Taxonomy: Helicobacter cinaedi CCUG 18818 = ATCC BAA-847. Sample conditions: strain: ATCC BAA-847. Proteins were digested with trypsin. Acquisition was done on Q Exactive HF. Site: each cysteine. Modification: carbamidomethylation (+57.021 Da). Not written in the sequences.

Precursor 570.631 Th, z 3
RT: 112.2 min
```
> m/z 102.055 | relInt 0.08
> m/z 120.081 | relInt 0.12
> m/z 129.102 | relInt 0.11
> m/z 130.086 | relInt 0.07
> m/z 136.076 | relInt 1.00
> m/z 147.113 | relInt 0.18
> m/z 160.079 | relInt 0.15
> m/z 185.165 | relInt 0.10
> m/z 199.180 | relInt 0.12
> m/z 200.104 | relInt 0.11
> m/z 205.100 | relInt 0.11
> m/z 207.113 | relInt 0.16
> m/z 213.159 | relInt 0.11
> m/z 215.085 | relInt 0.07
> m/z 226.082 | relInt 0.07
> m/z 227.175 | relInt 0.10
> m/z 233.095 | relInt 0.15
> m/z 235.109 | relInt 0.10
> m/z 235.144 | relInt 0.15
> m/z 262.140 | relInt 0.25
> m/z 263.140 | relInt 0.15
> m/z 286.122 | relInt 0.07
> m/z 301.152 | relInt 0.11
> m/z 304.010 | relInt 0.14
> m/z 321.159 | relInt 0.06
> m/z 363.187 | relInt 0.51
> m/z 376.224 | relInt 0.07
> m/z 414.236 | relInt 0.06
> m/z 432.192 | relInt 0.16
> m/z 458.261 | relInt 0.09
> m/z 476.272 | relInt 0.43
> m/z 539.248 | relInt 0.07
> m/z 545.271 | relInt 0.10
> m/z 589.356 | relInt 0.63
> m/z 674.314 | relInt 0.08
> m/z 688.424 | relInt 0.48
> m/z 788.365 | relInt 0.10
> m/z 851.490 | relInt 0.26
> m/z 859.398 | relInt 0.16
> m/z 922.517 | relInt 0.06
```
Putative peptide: MTAQLENAYVLLTDK, secure
Matched intensity: 91% | Backbone bonds with an ion: 12 of 14 | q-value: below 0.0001 | Protein match: Chaperonin GroEL (groEL, A0AAI8QI73) | Position in protein: 210-224 | Species: Helicobacter cinaedi | Precursor neutral mass: 1708.871 Da | Order taken from the database: M1-T2, A3-Q4
Peak assignments:
m/z 102.06: Imm-E
m/z 129.10: y(1)-18
m/z 130.09: y(1)-17
m/z 136.08: Imm-Y
m/z 147.11: y(1)
m/z 185.17: VL-28 internal
m/z 199.18: LL-28 internal
m/z 200.10: AQ internal
m/z 205.10: a(2)
m/z 207.11: AY-28 internal
m/z 213.16: VL internal
m/z 215.09: b(2)-18
m/z 227.18: LL internal
m/z 233.10: b(2)
m/z 235.11: AY internal
m/z 235.14: YV-28 internal
m/z 262.14: y(2)
m/z 263.14: YV internal
m/z 286.12: b(3)-18
m/z 301.15: TAQ internal
m/z 363.19: y(3)
m/z 376.22: YVL internal
m/z 414.24: TAQL internal
m/z 432.19: b(4)
m/z 458.26: y(4)-18
m/z 476.27: y(4)
m/z 545.27: b(5)
m/z 589.36: y(5)
m/z 674.31: b(6)
m/z 688.42: y(6)
m/z 788.37: b(7)
m/z 851.49: y(7)
m/z 859.40: b(8)
m/z 922.52: y(8)